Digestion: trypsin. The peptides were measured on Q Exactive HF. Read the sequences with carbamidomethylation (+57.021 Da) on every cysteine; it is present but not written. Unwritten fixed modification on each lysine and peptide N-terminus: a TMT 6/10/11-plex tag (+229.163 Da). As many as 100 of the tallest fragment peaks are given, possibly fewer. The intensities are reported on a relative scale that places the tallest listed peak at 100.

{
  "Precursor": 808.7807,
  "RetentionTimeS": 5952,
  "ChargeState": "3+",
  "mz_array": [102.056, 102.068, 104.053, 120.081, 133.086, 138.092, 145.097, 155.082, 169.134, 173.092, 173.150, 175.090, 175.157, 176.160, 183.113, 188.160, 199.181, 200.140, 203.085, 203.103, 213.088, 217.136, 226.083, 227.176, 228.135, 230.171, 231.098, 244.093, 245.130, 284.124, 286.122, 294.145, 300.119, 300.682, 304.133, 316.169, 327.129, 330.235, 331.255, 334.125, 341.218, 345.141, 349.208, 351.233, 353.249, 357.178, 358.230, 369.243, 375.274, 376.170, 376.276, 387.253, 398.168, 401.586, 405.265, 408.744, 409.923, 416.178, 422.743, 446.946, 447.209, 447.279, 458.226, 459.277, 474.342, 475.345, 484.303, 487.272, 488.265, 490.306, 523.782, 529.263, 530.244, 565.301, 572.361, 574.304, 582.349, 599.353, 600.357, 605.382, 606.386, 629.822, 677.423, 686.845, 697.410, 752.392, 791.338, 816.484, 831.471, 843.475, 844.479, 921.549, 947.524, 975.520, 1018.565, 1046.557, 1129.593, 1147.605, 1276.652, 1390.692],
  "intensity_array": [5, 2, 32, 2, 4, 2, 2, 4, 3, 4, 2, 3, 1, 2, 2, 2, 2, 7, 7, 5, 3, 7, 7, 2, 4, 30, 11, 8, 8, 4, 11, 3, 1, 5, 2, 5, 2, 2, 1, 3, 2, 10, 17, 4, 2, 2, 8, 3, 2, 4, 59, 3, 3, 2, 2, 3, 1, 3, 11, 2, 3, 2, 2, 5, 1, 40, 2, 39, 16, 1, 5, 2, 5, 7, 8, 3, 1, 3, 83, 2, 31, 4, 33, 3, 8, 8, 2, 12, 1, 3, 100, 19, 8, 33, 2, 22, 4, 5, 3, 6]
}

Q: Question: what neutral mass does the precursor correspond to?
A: From (m/z − 1.00728) × 3 we get 2423.320 Da.

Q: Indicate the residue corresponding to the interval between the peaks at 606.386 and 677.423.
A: That is a gap of 71.037, so it matches alanine (A) (residue mass 71.037).

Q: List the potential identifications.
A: QELPFMATENIIMAMVK
Confidence in the match: 99%

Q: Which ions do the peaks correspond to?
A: 844.479 b5+, 600.357 b3+, 376.276 y1+, 475.345 y2+, 487.272 b2+, 975.520 b6+, 677.423 y4+, 104.053 imm M, 606.386 y3+, 230.171 intact tag, 1046.557 b7+, 921.549 y6+, 816.484 a5+, 286.122 int MAT-H2O, 231.098 int TE, 345.141 int TEN, 358.230 b1+, 697.410 b4+, 572.361 a3+, 245.130 int PF, 947.524 a6+, 244.093 int EN, 217.136 int PF-CO, 226.083 int EN-H2O, 203.085 int MA, 200.140 int NI-CO, 1390.692 b10+, 316.169 int IMA, 203.103 int TE-CO, 459.277 a2+, 1147.605 b8+, 102.056 imm E, 228.135 int NI, 155.082 int AT-H2O, 1129.593 b8-H2O+, 376.170 int PFM, 173.092 int AT, 175.090 int MA-CO, 1276.652 b9+, 213.088 int TE-H2O, 416.178 int ATEN, 447.209 int PFMA, 334.125 int MAM, 357.178 int ENI, 1018.565 a7+, 330.235 a1+, 327.129 int TEN-H2O, 341.218 int NII, 304.133 int MAT, 458.226 int TENI, 227.176 int II, 120.081 imm F, 145.097 int AT-CO, 199.181 int II-CO, 582.349 b3-H2O+

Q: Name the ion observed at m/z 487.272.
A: Ion b2+ is the peak at m/z 487.272: the first 2 residues (QE), charge 1+.